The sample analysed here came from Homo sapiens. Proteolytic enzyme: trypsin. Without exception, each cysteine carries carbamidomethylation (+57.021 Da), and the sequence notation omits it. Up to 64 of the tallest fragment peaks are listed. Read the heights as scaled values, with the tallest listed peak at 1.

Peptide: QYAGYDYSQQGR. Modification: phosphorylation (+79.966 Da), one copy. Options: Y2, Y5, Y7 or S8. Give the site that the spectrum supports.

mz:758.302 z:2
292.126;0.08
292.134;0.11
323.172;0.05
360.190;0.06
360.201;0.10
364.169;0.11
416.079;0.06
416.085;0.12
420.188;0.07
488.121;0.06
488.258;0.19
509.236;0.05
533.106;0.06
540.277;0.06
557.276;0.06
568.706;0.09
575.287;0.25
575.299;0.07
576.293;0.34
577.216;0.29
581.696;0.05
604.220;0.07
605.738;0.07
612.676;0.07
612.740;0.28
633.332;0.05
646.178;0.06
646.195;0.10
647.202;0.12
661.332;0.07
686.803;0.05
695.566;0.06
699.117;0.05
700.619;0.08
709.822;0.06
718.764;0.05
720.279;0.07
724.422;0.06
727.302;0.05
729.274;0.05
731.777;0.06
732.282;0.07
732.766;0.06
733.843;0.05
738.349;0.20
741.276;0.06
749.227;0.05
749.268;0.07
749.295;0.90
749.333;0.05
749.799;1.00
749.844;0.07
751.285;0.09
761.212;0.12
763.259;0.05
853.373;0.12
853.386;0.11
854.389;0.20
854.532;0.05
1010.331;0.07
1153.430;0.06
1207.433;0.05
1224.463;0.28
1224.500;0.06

Y5 is the modified position, so the peptide reads QYAGY(ph)DYSQQGR. For y6 at 738.349 and y7 at 853.386, Y5 gives a match and placement on Y7 gives none. Judged by y9(2+) at 577.216, y10(2+) at 612.740 and y10 at 1224.463, the fit is to Y5 and not to Y2. Ion(s) y5 at 575.287, y6 at 738.349 and y7 at 853.386: match for Y5, no match for S8.

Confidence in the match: 0.99
Matched peaks:
- 292.126: b2
- 360.201: y3
- 416.085: int(GY(ph)D)
- 420.188: b4
- 488.258: y4
- 557.276: y5-18
- 568.706: y9-17(2+)
- 575.287: y5
- 577.216: y9(2+)
- 604.220: y10-17(2+)
- 612.740: y10(2+)
- 646.195: b5-17
- 738.349: y6
- 749.295: parent-18(2+)
- 749.799: parent-17(2+)
- 761.212: b6-17
- 853.386: y7
- 1010.331: b8-18
- 1153.430: y9
- 1207.433: y10-17
- 1224.463: y10